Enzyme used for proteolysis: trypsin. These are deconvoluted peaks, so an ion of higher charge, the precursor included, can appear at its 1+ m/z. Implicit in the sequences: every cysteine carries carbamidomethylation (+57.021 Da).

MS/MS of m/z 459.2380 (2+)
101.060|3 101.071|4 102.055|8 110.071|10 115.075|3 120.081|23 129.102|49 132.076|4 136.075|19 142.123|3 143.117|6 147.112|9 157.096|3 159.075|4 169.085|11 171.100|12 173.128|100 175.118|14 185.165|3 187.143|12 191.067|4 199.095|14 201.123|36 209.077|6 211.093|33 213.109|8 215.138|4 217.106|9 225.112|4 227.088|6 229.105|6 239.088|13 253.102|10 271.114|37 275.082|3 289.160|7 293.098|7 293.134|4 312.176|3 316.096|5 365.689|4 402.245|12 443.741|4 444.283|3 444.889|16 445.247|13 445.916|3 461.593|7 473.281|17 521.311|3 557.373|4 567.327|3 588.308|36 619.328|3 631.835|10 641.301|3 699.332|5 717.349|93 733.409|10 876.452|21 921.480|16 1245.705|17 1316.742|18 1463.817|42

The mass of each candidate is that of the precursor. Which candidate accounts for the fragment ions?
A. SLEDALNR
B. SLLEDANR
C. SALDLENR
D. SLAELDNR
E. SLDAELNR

The answer is A, SLEDALNR. Count the b and y ions that match: 7 for A, 4 for B, 3 for C, 4 for D and 5 for E.

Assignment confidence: confident
Peak annotations:
102.06	E immonium
173.13	a2
175.12	y1
201.12	b2
289.16	y2
402.25	y3
473.28	y4
588.31	y5
699.33	y6-H2O
717.35	y6